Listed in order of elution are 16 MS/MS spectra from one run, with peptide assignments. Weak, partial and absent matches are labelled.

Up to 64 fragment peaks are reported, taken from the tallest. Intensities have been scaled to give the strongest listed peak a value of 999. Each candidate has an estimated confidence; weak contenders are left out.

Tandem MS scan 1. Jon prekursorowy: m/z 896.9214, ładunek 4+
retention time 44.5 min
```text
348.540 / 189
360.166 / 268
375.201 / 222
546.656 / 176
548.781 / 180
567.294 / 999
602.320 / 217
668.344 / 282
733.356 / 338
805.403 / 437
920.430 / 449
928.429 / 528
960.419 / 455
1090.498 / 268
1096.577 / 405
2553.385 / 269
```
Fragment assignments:
  360.166 internal C[Carbamidomethyl]AK
  375.201 b3
  567.294 y5
  602.320 b10++
  668.344 y6
  805.403 y7
  920.430 y8
  928.429 y18-CH4SO++
  960.419 y18++
Possible identities:
1. FVQALQHEHLTC[Carbamidomethyl]AKPGC[Carbamidomethyl]GGPM[Oxidation]DVIDHTPHSAR selected as M+2 (prob. 50%)
2. FVQALQHEHLTC[Carbamidomethyl]AKP[Oxidation]GC[Carbamidomethyl]GGPMDVIDHTPHSAR selected as M+2 (prob. 5%)

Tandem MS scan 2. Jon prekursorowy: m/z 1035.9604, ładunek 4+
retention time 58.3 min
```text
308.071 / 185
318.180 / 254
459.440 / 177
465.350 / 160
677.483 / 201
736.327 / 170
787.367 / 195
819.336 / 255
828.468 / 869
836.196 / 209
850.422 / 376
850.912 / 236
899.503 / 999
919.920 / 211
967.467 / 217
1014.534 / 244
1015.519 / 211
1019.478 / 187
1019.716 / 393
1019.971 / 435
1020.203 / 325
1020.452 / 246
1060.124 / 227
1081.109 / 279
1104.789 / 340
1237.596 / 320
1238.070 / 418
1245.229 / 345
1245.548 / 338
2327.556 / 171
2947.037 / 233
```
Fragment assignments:
  308.071 b2
  828.468 y8
  850.422 y15++
  899.503 y9
  967.467 y17++
  1014.534 y10
  1237.596 y22++
Possible identities:
1. M[Oxidation]C[Carbamidomethyl]VSC[Carbamidomethyl]EHFRPHAHPDAEQPHHC[Carbamidomethyl]QFLDAPFGAPALR selected as M+2 (prob. 30%)
2. M[Oxidation]C[Carbamidomethyl]VSC[Carbamidomethyl]EHFRPHAHPDAEQ[Deamidated]PHHC[Carbamidomethyl]QFLDAPFGAPALR selected as M+1 (prob. 25%)

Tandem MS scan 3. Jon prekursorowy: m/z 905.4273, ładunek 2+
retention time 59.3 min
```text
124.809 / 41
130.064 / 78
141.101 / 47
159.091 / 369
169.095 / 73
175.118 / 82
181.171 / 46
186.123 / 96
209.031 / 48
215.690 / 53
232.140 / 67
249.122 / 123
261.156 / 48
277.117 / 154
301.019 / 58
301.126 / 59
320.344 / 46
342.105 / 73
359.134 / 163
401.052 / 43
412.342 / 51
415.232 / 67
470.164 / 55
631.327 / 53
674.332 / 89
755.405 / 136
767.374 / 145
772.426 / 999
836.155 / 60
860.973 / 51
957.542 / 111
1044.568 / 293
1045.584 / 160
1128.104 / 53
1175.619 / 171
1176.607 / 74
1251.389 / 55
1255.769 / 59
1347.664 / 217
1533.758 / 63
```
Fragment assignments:
  159.091 immonium W
  175.118 y1
  232.140 y2
  249.122 a2
  277.117 b2
  359.134 internal WGD
  674.332 y12++
  755.405 y7-NH3
  767.374 y13++
  772.426 y7
  957.542 y8
  1044.568 y9
  1175.619 y10
  1347.664 y12
  1533.758 y13
Possible identities:
1. FEWGDMSK[Carbamidomethyl]PTTLQGR (prob. 75%)

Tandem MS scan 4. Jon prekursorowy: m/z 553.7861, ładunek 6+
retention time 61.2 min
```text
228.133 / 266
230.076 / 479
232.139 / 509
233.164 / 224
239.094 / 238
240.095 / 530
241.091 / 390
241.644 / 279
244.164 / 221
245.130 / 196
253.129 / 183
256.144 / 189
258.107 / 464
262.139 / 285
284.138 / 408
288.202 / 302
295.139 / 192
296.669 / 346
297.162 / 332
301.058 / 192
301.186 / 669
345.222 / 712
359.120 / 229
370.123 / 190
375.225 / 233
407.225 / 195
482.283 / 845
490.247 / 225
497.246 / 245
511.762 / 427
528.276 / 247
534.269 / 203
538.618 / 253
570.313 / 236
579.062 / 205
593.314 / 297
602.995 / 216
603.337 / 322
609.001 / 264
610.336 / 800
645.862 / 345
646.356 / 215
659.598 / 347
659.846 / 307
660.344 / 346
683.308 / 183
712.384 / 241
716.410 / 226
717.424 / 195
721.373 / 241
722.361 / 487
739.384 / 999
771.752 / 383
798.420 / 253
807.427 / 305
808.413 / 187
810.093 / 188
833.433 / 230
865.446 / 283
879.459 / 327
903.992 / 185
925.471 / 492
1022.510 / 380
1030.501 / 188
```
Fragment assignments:
  228.133 b2
  232.139 y2
  241.644 y4++
  258.107 internal ADA
  297.162 y5-NH3++
  345.222 y3
  359.120 internal NDE
  482.283 y4
  511.762 y8++
  593.314 y5-NH3
  610.336 y5
  721.373 y6-H2O
  722.361 y6-NH3
  739.384 y6
  833.433 y23+++
  1022.510 y8
Possible identities:
1. LNDEPIHAN[Deamidated]GRPADARPVIAVSPWEQHLGR selected as M+1 (prob. 80%)

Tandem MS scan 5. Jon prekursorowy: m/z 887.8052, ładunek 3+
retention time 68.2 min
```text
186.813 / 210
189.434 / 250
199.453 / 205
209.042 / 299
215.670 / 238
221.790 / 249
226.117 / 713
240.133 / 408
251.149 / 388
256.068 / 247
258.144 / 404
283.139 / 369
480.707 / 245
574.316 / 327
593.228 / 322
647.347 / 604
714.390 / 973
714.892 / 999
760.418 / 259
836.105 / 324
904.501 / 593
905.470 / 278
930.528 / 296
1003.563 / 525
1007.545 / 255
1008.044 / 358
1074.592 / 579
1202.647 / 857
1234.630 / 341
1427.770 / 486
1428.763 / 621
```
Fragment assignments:
  226.117 internal PQ
  240.133 b2-H2O
  258.144 b2
  283.139 internal PQG
  647.347 b5
  714.390 y13++
  714.892 y13++ isotope
  760.418 b6
  904.501 y7
  930.528 b8
  1003.563 y8
  1007.545 b19++
  1008.044 b19++ isotope
  1074.592 y9
  1202.647 y11
  1427.770 y13
  1428.763 y13 isotope
Possible identities:
1. KEFEILAVSTDPQGAAVTRPFQQK selected as M+1 (prob. 90%)
Modified residues: none; Intensity explained: 70%; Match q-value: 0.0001; Organism: Nitrospira moscoviensis

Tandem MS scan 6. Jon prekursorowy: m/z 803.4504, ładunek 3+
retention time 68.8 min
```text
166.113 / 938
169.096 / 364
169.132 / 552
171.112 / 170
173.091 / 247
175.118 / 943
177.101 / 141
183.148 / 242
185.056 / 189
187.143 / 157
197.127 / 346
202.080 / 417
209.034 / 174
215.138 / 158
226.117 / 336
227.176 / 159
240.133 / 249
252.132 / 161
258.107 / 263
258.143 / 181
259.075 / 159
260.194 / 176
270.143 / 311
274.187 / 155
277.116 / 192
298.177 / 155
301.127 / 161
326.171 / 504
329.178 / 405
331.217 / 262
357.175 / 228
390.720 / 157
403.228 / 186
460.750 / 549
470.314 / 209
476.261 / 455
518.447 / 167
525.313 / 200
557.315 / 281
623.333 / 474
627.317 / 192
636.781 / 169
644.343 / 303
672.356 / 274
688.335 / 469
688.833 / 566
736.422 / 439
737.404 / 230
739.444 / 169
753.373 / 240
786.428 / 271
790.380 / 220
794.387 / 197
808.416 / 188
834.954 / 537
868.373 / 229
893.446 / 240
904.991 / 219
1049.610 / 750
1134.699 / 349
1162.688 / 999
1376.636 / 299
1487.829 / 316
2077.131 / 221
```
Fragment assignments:
  166.113 y2++
  169.096 internal PA
  169.132 internal PV-CO
  173.091 a2
  175.118 y1
  197.127 internal PV
  227.176 internal LI
  240.133 internal PAA
  258.107 b3
  326.171 internal PVE
  329.178 a4
  331.217 y2
  357.175 b4
  460.750 y7++
  525.313 b11++
  557.315 y4
  623.333 y10++
  627.317 y5-NH3
  644.343 y5
  736.422 y20+++
  739.444 b7
  786.428 y14++
  790.380 y6-NH3
  834.954 y15++
  1049.610 b11
  1134.699 a12
  1162.688 b12
  1487.829 b15
  2077.131 b20
Possible identities:
1. AEGVLIRPAAALPVEIYSPERR selected as M+1 (prob. 99%)
Modified residues: none; Intensity explained: 59%; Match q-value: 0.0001; Organism: Nitrospira moscoviensis

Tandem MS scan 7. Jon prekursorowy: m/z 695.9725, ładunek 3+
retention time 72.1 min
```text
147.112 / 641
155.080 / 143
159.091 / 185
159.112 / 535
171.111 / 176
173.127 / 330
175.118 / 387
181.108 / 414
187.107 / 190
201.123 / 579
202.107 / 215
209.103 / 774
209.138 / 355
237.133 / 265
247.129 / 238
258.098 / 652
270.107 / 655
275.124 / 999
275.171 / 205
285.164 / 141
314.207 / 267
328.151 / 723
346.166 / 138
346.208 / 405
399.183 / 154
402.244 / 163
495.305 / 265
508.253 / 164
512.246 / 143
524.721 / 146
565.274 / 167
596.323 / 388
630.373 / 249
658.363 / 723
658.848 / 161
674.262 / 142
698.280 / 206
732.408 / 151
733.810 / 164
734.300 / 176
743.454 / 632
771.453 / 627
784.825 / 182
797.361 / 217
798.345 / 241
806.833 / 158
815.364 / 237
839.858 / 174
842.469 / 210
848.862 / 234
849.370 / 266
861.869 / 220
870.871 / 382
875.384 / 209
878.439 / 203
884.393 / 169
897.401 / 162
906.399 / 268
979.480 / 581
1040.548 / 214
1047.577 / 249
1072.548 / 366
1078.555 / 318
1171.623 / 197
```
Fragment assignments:
  147.112 y1
  201.123 y2-NH3
  247.129 a2
  275.124 b2
  275.171 y3
  328.151 b3-H2O
  346.208 y4
  524.721 y10++
  897.401 y17-H2O++
  906.399 y17++
Possible identities:
1. HHAPYGVFEGMTIFDAGAK and a calcium ion in place of two protons (+37.947 Da), position not fixed by the fragments (prob. 40%)

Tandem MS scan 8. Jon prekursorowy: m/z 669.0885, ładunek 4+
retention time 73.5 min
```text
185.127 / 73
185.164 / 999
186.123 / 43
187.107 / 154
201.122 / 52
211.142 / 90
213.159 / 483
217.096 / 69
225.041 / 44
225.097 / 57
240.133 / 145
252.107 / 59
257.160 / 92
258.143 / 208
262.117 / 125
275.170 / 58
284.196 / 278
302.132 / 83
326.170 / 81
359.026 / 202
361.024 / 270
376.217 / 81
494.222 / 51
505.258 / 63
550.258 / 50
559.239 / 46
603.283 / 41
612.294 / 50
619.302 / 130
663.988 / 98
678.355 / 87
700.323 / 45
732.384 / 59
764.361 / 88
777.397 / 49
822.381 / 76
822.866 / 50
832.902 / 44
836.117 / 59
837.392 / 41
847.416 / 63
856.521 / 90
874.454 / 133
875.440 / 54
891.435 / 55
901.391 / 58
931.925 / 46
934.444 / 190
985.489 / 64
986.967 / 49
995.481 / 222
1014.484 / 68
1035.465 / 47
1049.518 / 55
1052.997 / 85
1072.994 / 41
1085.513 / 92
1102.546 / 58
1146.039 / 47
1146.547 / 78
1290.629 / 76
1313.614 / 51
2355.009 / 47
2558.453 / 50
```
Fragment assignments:
  185.127 internal IA
  185.164 a2
  186.123 internal KG
  187.107 internal VS
  201.122 internal IS
  211.142 internal PL
  213.159 b2
  225.097 internal SH
  257.160 y2-H2O
  258.143 y2-NH3
  275.170 y2
  284.196 b3
  302.132 internal SVD
  326.170 internal DPL
  376.217 y3
  505.258 y4
  619.302 y5
  663.988 y17+++
  732.384 y6
  764.361 y20+++
  847.416 y7
  934.444 y8
  986.967 y17-NH3++
  995.481 y17++
  1052.997 y18++
  1146.039 y20++
  1146.547 y20++ isotope
  1290.629 y11
Possible identities:
1. VIAVSVDPLDSHKGWISDINETQK and a sodium ion in place of a proton (+21.982 Da), position not fixed by the fragments (prob. 90%)
Organism: Nitrospira moscoviensis

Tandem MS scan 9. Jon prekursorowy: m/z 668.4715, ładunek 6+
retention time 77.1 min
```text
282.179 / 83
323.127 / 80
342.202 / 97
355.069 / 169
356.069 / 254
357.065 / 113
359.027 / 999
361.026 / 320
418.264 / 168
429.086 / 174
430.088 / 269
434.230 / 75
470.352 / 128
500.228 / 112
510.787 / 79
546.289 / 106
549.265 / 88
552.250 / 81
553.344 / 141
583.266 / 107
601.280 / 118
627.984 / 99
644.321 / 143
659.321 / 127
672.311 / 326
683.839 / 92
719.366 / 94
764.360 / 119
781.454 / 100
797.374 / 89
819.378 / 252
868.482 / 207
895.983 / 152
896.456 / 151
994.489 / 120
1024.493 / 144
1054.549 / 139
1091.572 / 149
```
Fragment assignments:
  418.264 y4
  500.228 b4
  583.266 b5-H2O
  601.280 b5
  644.321 a6
  672.311 b6
  781.454 y7
  819.378 b7
  868.482 y8
  1054.549 y9
Possible identities:
1. DRPMTAFMADDHMTVTHDDSARPDHVWSYSLGLTK selected as M+2 (prob. 60%)

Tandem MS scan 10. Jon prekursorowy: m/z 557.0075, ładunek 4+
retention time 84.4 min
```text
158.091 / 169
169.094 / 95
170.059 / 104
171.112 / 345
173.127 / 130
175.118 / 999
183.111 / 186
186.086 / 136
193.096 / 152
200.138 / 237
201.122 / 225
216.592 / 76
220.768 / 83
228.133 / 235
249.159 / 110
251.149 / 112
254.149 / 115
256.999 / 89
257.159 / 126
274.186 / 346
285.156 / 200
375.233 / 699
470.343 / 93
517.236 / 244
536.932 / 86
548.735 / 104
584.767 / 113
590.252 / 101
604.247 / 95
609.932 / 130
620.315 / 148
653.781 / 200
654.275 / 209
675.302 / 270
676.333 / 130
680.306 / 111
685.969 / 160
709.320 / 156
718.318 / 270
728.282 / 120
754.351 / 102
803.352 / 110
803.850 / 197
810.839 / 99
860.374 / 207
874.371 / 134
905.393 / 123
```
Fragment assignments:
  158.091 y1-NH3
  171.112 b2
  173.127 internal TV-CO
  175.118 y1
  183.111 internal TV-H2O
  186.086 internal AN
  200.138 internal NL-CO
  201.122 internal TV
  228.133 internal NL
  251.149 internal IH
  257.159 a3
  274.186 y2
  285.156 b3
  375.233 y3
  517.236 y13+++
  609.932 y15+++
  620.315 y5
  676.333 b6
  709.320 y18+++
  803.352 b14++
  803.850 b14++ isotope
  860.374 b15++
  905.393 y15-H2O++
Possible identities:
1. VANLYDMIHPNALDNMTVR and a calcium ion in place of two protons (+37.947 Da), position not fixed by the fragments (prob. 90%)
Organism: Nitrospira moscoviensis

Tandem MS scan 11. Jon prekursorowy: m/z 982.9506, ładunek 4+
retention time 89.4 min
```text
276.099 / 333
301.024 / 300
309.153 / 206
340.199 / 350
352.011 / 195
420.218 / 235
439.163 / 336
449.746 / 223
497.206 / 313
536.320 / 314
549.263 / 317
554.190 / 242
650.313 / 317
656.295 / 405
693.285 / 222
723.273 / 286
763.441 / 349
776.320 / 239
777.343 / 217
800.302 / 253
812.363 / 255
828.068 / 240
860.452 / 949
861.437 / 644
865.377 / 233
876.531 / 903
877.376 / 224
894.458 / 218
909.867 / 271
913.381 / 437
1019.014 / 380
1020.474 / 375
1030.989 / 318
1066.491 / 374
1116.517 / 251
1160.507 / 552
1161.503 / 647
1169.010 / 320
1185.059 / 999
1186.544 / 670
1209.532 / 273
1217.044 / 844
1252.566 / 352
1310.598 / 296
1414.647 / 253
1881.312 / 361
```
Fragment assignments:
  420.218 y4
  497.206 b4
  549.263 y5
  650.313 y6
  860.452 y8
  1020.474 y9
  1116.517 y10-NH3
  1185.059 y22-CH4SO++
  1217.044 y22++
  1252.566 y23++
  1310.598 b11
Possible identities:
1. FSFDPEKDVMNLAPM[Oxidation]ESGERPDTSPIC[Carbamidomethyl]PITEASSR selected as M+2 (prob. 85%)
Modified residues: oxidation on M15 and carbamidomethylation on C27; Intensity explained: 30%; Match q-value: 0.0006; Organism: Nitrospira moscoviensis

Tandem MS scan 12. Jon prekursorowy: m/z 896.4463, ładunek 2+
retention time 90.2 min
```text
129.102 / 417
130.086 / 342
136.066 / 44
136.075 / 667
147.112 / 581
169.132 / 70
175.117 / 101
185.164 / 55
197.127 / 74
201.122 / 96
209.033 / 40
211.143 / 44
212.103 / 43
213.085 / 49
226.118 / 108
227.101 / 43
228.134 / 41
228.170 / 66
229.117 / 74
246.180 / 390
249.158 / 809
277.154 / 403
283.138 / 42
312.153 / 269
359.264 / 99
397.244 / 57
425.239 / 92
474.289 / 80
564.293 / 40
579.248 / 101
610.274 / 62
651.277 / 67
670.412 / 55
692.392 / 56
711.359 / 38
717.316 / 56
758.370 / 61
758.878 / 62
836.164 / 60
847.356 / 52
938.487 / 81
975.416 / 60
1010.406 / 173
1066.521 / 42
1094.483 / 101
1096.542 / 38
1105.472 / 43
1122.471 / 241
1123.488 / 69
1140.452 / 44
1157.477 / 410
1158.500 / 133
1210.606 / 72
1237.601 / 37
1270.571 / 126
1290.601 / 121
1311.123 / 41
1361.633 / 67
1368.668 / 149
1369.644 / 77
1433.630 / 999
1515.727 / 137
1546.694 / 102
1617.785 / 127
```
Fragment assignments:
  129.102 y1-H2O
  130.086 y1-NH3
  136.075 immonium Y
  147.112 y1
  169.132 internal PV-CO
  197.127 internal PV
  201.122 internal DI-CO
  228.170 y2-H2O
  229.117 internal DI
  246.180 y2
  249.158 a2
  277.154 b2
  312.153 internal PVD
  359.264 y3
  425.239 internal PVDI
  474.289 y4
  670.412 y6
  758.370 y13++
  758.878 y13++ isotope
  847.356 b7
  975.416 b8
  1094.483 a9
  1122.471 b9
  1210.606 y10
  1368.668 y12
  1433.630 b12
  1515.727 y13
  1546.694 b13
Possible identities:
1. YLFGTNEQFPVDIVK with a sodium ion in place of a proton (+21.982 Da) (unlocalised) (prob. 90%)
Organism: Nitrospira moscoviensis

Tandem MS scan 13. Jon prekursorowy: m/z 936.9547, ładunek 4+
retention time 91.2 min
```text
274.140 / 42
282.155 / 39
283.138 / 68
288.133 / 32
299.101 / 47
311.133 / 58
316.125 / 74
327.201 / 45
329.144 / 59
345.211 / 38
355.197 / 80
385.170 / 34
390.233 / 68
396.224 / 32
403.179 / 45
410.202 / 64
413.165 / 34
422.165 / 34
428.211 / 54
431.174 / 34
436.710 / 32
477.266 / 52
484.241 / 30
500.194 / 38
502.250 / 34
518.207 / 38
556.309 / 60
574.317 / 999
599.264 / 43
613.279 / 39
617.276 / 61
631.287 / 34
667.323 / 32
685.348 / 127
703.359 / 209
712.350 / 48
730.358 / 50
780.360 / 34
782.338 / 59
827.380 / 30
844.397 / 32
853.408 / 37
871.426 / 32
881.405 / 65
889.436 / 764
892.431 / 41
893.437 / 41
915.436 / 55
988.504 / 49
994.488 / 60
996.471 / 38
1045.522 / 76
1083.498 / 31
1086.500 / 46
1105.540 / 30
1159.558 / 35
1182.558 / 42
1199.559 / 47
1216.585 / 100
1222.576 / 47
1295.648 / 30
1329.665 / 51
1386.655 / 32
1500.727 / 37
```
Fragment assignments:
  274.140 b3
  288.133 internal WE-CO
  316.125 internal WE
  329.144 internal PSGS
  355.197 b4-H2O
  390.233 y4
  403.179 internal SSVE
  428.211 internal PSGSV
  431.174 internal SVED
  436.710 y8-NH3++
  477.266 y5
  484.241 b5-H2O
  502.250 b5
  556.309 y6-H2O
  574.317 y6
  599.264 b6-H2O
  617.276 b6
  685.348 y7-H2O
  703.359 y7
  712.350 b7-H2O
  730.358 b7
  827.380 b8-NH3
  844.397 b8
  871.426 y8-H2O
  889.436 y8
  915.436 b9
  988.504 y9
  1045.522 y10
  1086.500 b11
  1105.540 y21++
  1159.558 y11
  1199.559 y12-NH3
  1216.585 y12
  1329.665 y13
Possible identities:
1. VSSVEDLNANGFSTLTTQAHQDVIGNGVWEPSGSVK selected as M+1 (prob. 90%)
2. VSSVEDLNAN[Deamidated]GFSTLTTQAHQDVIGNGVWEPSGSVK (prob. 5%)
Modified residues: none; Intensity explained: 74%; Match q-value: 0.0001; Organism: Nitrospira moscoviensis

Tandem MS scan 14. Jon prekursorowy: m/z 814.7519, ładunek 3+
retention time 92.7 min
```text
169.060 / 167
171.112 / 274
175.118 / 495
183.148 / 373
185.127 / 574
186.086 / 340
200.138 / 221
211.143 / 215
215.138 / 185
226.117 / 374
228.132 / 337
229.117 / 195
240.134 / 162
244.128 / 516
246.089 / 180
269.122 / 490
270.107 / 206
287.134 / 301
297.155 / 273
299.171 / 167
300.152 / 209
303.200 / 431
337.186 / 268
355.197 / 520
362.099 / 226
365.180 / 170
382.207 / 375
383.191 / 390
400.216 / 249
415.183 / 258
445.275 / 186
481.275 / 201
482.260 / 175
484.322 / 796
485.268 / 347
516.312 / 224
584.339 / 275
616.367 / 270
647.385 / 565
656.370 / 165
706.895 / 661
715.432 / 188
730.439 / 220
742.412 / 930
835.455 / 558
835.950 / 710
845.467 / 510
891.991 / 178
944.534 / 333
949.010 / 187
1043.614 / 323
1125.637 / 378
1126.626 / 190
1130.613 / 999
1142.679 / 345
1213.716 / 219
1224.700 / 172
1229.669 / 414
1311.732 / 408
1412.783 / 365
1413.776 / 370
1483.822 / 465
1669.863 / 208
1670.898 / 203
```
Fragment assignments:
  175.118 y1
  185.127 b2
  300.152 b3
  362.099 internal DDM
  415.183 b4
  484.322 y4
  647.385 y5
  656.370 y12++
  706.895 y13++
  742.412 y14++
  835.455 y15++
  835.950 y15++ isotope
  891.991 y16++
  949.010 y17++
  1125.637 y10
  1224.700 y11
  1311.732 y12
  1412.783 y13
  1413.776 y13 isotope
  1483.822 y14
Possible identities:
1. AIDDMNLWATSVN[Ammonia-loss]GPVKYPVIR (prob. 70%)

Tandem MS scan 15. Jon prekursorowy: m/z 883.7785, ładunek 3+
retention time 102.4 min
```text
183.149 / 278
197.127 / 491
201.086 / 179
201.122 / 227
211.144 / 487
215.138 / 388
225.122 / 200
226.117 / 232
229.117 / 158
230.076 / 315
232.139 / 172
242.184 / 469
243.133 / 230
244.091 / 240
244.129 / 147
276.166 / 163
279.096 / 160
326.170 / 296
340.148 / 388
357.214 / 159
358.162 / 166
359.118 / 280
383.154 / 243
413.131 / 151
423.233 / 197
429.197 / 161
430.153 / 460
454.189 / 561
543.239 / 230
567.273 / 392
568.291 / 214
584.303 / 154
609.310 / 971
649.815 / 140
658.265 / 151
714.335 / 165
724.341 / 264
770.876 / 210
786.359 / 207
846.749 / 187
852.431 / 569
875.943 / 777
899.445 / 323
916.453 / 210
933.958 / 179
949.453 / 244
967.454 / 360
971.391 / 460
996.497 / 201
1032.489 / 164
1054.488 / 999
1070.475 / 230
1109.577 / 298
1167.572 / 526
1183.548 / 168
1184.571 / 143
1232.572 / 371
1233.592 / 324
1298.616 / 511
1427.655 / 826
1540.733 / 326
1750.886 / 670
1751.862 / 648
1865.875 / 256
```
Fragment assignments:
  183.149 internal PL-CO
  201.086 internal EA
  201.122 internal LS
  211.144 internal PL
  215.138 internal IE-CO
  225.122 internal IE-H2O
  229.117 internal ID
  230.076 internal N[Deamidated]N
  242.184 b2
  243.133 internal IE
  244.091 internal NE
  244.129 internal KN[Deamidated]
  276.166 y2
  326.170 internal IDP
  357.214 b3
  359.118 internal N[Deamidated]NE
  423.233 y3
  429.197 internal EAID
  430.153 internal N[Deamidated]NEA
  584.303 y9++
  609.310 y4
  649.815 y10++
  714.335 y11++
  724.341 y5
  770.876 y12++
  852.431 y6
  875.943 y14++
  899.445 b8
  949.453 y7-H2O
  967.454 y7
  996.497 b9
  1054.488 y8
  1109.577 b10
  1167.572 y9
  1298.616 y10
  1427.655 y11
  1540.733 y12
  1750.886 y14
  1865.875 y15
Possible identities:
1. IKN[Deamidated]NEAIDPLIEMLSDKDWFTR (prob. 65%)
2. IKNN[Deamidated]EAIDPLIEMLSDKDWFTR (prob. 25%)
Organism: Nitrospira moscoviensis

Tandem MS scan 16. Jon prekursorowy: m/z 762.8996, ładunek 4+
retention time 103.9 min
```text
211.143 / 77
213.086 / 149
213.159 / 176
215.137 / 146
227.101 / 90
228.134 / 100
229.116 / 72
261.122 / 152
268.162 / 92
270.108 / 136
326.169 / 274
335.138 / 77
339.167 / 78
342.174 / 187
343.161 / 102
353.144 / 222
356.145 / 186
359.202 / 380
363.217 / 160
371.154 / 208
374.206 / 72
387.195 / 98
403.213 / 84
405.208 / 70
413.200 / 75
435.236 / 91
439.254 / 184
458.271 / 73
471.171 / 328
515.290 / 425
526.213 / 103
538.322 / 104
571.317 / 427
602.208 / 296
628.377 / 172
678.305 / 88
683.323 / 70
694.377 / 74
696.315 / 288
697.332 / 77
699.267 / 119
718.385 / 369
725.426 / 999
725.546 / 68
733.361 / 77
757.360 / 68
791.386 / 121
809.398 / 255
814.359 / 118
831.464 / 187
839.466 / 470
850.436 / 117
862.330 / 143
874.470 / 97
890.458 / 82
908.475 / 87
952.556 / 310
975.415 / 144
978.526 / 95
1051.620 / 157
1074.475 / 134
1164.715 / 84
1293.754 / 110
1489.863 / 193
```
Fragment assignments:
  211.143 internal LP
  213.086 internal PD
  213.159 b2
  227.101 internal PE
  228.134 internal LN
  229.116 internal VE
  261.122 internal PY
  268.162 internal PLG
  270.108 internal PDG
  326.169 internal LPD
  342.174 y3-NH3
  356.145 internal PEE
  359.202 y3
  363.217 y7++
  371.154 internal PDGT
  374.206 internal PYL
  439.254 b4
  458.271 y4
  471.171 internal PEED
  515.290 y5
  538.322 internal PVEIV
  602.208 internal PEEDM
  628.377 y6
  683.323 b6
  699.267 internal PEEDMP
  725.426 y7
  814.359 b7
  839.466 y8
  952.556 y9
  978.526 y19-NH3++
  1051.620 y10
  1074.475 b9
  1164.715 y11
  1293.754 y12
  1489.863 y14
Possible identities:
1. VLPEEDMPYLPDGTPVEIVLNPLGVPSR selected as M+2 (prob. 99%)
Modified residues: none; Intensity explained: 64%; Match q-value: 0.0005; Organism: Nitrospira moscoviensis

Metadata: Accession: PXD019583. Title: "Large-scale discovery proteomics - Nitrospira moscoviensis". The biological material was derived from Nitrospira moscoviensis. Experimental condition: run type: fraction series; strain: M-1; genome: NZ_CP011801.1; material: cells; medium: NOB mineral salts medium with nitrite; setting: membrane bioreactor, steady state; extract: soluble protein fraction, high pH reversed-phase fractionated; fraction: high pH fraction 6. Digestion of the proteins employed trypsin. The peptides were measured on Q Exactive.